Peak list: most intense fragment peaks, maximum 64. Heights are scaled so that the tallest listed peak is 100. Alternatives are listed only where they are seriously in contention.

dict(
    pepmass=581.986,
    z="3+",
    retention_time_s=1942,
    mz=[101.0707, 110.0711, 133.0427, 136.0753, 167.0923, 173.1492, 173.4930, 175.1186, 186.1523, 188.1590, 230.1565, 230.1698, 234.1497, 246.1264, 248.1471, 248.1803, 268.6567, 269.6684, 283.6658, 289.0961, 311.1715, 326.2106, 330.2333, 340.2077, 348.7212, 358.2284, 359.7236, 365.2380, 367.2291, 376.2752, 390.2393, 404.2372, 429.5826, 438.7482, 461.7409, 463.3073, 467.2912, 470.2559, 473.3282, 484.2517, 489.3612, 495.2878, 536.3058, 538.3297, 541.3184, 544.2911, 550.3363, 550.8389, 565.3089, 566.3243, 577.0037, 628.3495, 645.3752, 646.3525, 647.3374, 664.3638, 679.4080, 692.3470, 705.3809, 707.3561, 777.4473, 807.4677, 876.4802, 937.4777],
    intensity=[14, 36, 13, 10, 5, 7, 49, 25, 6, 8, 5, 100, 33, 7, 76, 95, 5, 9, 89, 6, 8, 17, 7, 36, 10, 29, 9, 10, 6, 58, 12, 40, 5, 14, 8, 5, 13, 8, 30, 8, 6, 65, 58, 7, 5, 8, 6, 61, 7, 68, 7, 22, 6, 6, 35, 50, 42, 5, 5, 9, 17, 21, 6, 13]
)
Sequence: [TMT6plex]-QHALQC[Carbamidomethyl]IQC[Carbamidomethyl]K[TMT6plex] (99%)
Modifications: a TMT 6/10/11-plex tag on the N-terminus, carbamidomethylation on C6, carbamidomethylation on C9 and a TMT 6/10/11-plex tag on K10; Elemental formula: C68[13C]8H128N20[15N]2O20S2; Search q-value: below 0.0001; Order not shown by the fragments: none
Labelled peaks:
376.2752,y1 +K[TMT6plex]
536.3058,y2 +C[Carbamidomethyl]
268.6567,y2(2+)
664.3638,y3 +Q
777.4473,y4 +I
937.4777,y5 +C[Carbamidomethyl]
358.2284,b1 +[TMT6plex]-Q
495.2878,b2 +H
248.1471,b2(2+)
566.3243,b3 +A
283.6658,b3(2+)
679.4080,b4 +L
340.2077,b4(2+)
807.4677,b5 +Q
404.2372,b5(2+)
484.2517,b6(2+) +C[Carbamidomethyl]
646.3525,y3-H2O
647.3374,y3-NH3
330.2333,a1
467.2912,a2
538.3297,a3
289.0961,QC[Carbamidomethyl] internal
101.0707,imm Q
110.0711,imm H
133.0427,imm C(cam)
230.1698,whole tag

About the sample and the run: Source species: Sus scrofa domesticus. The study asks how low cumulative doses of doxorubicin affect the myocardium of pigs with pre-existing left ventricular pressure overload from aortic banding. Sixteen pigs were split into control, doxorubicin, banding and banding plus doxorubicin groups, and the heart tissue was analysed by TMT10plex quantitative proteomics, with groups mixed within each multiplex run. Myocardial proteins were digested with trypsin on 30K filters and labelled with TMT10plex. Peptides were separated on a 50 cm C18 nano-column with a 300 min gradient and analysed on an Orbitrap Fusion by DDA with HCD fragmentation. The sample: strain: Large White; material: myocardial tissue. The proteins had been digested by trypsin. Instrument used: Orbitrap Fusion. Fragmentation used: HCD.